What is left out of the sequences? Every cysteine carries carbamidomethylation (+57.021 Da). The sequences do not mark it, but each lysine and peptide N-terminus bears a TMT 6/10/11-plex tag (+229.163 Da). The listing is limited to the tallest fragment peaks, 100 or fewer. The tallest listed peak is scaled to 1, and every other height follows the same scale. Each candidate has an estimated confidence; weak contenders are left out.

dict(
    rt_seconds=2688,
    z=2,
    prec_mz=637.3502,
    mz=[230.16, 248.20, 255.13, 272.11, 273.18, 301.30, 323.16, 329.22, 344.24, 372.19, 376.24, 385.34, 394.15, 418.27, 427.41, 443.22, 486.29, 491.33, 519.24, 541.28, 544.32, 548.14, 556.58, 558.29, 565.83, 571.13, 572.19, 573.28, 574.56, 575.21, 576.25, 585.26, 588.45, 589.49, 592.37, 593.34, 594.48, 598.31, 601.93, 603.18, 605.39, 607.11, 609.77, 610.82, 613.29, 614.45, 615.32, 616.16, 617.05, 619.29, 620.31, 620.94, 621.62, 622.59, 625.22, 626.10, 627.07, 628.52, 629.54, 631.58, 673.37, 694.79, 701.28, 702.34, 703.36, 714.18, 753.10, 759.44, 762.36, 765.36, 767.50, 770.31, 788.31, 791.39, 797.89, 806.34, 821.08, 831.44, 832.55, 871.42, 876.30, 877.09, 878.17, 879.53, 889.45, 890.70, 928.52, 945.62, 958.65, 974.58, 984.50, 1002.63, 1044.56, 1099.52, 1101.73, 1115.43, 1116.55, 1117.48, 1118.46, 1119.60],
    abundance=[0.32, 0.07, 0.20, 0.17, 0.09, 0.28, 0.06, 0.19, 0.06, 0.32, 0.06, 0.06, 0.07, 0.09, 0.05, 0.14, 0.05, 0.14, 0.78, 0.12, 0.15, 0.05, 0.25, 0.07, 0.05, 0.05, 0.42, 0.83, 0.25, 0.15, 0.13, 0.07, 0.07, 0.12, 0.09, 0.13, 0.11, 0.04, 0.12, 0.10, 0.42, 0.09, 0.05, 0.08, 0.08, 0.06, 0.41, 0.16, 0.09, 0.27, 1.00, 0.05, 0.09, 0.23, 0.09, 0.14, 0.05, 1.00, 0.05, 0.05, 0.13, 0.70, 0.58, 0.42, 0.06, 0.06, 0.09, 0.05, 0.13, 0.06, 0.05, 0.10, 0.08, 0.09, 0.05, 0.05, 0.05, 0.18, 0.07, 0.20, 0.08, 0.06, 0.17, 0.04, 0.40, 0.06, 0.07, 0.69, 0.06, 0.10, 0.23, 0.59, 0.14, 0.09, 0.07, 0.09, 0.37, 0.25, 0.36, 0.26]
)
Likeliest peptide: VNEESTIPR
Certainty: very strong
Molecular formula: C51[13C]4H93N14[15N]O19 | Precursor mass error: -1.4 ppm | Share of listed intensity explained: 39% | Bonds covered: 8 of 8 | Protein: Polymeric immunoglobulin receptor (PIGR, P01833) | Location: 346-354 | Organism: Homo sapiens | Neutral mass: 1272.686 Da | Termini: one end was not made by the enzyme
Explained peaks:
mz,ion
628.52,prec-H2O++
573.28,y5
945.62,y8
1002.63,b7
701.28,b4
572.19,b3
702.34,y6
889.45,b6
301.30,a1
984.50,b7-H2O
871.42,b6-H2O
255.13,y2-NH3
329.22,b1
831.44,y7
272.11,y2
544.32,a3
443.22,b2
770.31,b5-H2O
1099.52,b8
788.31,b5
832.55,y7 13C
703.36,y6 13C
385.34,y3
486.29,y4

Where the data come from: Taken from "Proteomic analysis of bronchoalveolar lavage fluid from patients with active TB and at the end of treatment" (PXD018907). Sampled organism(s): Homo sapiens. Proteolytic enzyme: trypsin. Mass spectrometer: Orbitrap Fusion Lumos. Fragmentation method: CID. Fragment m/z values are accurate only to about 0.5.